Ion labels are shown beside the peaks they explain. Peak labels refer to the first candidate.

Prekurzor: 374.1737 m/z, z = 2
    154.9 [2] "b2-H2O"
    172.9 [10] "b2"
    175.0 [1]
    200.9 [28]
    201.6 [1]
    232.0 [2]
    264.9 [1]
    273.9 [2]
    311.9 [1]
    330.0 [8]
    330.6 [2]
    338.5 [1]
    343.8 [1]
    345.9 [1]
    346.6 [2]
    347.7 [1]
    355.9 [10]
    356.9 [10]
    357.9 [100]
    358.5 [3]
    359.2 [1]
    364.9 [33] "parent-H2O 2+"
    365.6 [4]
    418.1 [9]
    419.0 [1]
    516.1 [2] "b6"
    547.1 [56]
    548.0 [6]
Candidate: DGSAANGR
P(correct): 75%
Observed mass: 746.333 Da

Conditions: The sample material stems from Homo sapiens. enzyme=trypsin. Instrument: LTQ Orbitrap Velos. Low-resolution MS/MS; allow 0.5 m/z on fragment masses.